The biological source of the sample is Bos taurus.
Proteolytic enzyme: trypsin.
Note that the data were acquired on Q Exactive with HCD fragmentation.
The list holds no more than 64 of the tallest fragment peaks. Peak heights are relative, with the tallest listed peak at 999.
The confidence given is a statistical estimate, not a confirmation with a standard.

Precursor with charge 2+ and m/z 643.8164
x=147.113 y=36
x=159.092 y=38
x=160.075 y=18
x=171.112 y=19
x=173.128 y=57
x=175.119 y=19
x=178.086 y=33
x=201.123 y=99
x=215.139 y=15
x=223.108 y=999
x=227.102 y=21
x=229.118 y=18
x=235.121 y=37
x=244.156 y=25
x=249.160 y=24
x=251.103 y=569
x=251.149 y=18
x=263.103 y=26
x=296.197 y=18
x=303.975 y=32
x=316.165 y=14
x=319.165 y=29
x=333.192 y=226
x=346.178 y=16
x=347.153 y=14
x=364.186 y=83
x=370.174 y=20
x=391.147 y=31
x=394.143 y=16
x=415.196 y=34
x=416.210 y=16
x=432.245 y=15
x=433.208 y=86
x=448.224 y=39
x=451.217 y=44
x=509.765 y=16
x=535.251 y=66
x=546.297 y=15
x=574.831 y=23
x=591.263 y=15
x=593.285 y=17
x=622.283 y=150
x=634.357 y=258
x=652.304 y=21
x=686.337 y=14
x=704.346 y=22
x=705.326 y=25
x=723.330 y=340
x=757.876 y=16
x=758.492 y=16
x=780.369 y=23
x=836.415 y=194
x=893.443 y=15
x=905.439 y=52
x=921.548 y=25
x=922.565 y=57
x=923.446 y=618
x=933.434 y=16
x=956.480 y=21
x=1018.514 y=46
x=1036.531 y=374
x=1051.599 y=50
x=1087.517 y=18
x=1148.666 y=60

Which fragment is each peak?
y1 +K	147.113
y2 +W	333.192
y3 +D	448.224
y4 +S	535.251
y5 +S	622.283
y6 +T	723.330
y7 +L	836.415
y8 +S	923.446
y9 +L	1036.531
b2 +SY	251.103
b3 +L	364.186
b4 +S	451.217
y2-NH3	316.165
y6-H2O	705.326
y8-H2O	905.439
y9-H2O	1018.514
y9-H2O(2+)	509.765
b3-H2O	346.178
b4-H2O	433.208
b5-H2O	546.297
a2	223.108
int(LS-CO)	173.128
int(LS)	201.123
int(LT)	215.139
int(TSSD)	391.147
Imm-W	159.092

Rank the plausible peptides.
{"SYLSLTSSDWK": "99%"}